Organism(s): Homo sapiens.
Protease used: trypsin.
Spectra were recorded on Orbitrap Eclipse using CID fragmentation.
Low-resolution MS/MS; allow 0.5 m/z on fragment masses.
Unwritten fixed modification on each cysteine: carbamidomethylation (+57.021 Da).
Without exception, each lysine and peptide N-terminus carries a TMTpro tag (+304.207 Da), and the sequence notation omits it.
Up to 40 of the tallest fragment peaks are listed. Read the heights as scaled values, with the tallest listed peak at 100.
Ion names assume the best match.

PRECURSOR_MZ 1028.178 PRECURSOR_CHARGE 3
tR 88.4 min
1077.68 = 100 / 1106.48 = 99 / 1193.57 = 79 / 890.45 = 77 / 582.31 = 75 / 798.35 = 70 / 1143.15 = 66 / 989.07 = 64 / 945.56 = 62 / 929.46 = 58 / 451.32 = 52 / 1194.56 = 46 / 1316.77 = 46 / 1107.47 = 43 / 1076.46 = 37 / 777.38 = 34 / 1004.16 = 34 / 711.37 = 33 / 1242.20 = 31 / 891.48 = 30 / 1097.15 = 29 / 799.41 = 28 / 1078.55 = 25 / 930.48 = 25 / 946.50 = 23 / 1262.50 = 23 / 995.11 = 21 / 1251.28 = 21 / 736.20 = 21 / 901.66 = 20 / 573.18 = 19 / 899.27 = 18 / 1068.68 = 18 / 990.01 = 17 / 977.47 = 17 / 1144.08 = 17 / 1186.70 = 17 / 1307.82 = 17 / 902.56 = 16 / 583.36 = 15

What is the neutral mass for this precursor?
3081.512 Da, where the mass equals 3 times (m/z − 1.00728).

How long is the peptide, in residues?
Peptide length = 23 residues.

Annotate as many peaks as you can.
y1	451.32
y2	582.31
y2 isotope	583.36
y3	711.37
b5	777.38
y4	798.35
y4 isotope	799.41
b6	890.45
b6 isotope	891.48
y5	929.46
y5 isotope	930.48
y14++	945.56
b7	977.47
y15++	989.07
b17-H2O++	995.11
b17++	1004.16
b18-H2O++	1068.68
y6	1076.46
b18++	1077.68
y17++	1097.15
b8	1106.48
b8 isotope	1107.47
b19++	1143.15
b20++	1186.70
b9	1193.57
b9 isotope	1194.56
b21-H2O++	1242.20
b21++	1251.28
y8	1262.50
b22-H2O++	1307.82
b22++	1316.77

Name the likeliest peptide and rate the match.
ASSQVLSESPSQDSLDAFMSEMK (prob. 0.99)

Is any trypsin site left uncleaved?
No, none.

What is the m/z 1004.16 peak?
m/z: 1004.16 | Ion: b17++ | Description: the first 17 residues (ASSQVLSESPSQDSLDA), charge 2+

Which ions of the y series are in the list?
y1, y2, y3, y4, y5, y6, y8, y14, y15 and y17.

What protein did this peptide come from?
Kanadaptin (SLC4A1AP, Q9BWU0), residues 468 to 490.